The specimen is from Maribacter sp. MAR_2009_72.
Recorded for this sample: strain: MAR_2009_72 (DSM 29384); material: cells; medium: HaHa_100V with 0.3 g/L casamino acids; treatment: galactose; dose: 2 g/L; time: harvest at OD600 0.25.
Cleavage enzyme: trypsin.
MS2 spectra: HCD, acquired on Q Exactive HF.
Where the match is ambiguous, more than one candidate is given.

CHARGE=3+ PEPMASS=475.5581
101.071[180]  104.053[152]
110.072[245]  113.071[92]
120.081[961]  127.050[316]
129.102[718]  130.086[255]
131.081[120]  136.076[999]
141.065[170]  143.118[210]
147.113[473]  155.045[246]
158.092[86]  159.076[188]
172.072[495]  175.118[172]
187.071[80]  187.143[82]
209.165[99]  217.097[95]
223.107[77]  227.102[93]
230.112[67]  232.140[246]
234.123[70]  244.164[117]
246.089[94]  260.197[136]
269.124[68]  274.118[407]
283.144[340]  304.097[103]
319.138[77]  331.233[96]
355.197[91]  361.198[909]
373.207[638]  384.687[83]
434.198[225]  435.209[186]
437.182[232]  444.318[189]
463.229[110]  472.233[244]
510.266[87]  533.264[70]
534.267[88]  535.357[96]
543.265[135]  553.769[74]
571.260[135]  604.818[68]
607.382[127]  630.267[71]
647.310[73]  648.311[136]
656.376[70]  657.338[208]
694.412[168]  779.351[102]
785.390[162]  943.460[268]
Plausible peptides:
1. GNFYGTQFHPEK [very strong]
Mods: none
Calculated mass: 1423.6521 Da
Error: +0.3 ppm
Bonds covered: 8 of 11
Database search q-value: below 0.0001
Protein: Imidazole glycerol phosphate synthase subunit HisH (hisH, A0ABY0UDW2)
Location: 167-178
Order not fixed by the main ion series: G1-N2, G5-T6, P10-E11
Ion assignments: 147.113 y1+, 373.207 y3+, 510.266 y4+, 657.338 y5+, 785.390 y6+, 943.460 y8+, 472.233 y8++, 553.769 y9++, 172.072 b2+, 319.138 b3+, 129.102 y1-H2O+, 130.086 y1-NH3+, 355.197 y3-H2O+, 384.687 y6-NH3++, 435.209 y7-NH3++, 463.229 y8-H2O++, 155.045 b2-NH3+, 131.081 internal-GT-CO, 141.065 internal-GT-H2O, 159.076 internal-GT, 227.102 internal-PE, 230.112 internal-TQ, 101.071 Q immonium, 110.072 H immonium, 120.081 F immonium, 136.076 Y immonium